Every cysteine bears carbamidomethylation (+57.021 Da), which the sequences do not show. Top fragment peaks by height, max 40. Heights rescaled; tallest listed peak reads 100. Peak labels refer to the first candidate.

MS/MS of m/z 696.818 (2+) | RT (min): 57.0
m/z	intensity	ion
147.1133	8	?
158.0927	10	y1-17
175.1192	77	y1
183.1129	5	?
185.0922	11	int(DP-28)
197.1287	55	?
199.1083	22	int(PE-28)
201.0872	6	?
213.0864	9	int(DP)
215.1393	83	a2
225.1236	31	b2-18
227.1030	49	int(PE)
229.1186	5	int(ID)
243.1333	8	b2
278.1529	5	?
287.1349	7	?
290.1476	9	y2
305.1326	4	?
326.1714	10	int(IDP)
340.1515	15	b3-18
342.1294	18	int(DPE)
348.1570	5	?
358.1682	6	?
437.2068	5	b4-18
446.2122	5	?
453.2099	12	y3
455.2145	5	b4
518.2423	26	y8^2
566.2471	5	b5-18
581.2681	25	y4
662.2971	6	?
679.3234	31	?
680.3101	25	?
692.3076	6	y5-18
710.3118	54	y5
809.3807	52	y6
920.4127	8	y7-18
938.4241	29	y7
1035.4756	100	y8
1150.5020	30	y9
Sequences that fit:
1) EIDPEVEQYDR: 0.99
PTMs: none | Molecular formula: C59H89N15O24 | Calculated mass: 1391.6205 Da | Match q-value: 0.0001 | Protein match: acid phosphatase (A0A8R2QTC4) | Taxon: Bombyx mori | Residues whose order the peaks leave open: E1-I2

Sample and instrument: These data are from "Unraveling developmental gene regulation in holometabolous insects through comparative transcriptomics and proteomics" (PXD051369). The sample was taken from Bombyx mori. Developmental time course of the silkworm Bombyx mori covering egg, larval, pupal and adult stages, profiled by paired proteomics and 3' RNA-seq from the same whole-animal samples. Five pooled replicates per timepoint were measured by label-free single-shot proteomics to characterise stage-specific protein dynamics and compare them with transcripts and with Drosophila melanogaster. Recorded for this sample: material: whole animal; time: egg, freshly laid (white); stage: egg. The peptides come from proteins digested with trypsin. Mass spectrometer: Orbitrap Exploris 480. Fragmentation method: HCD.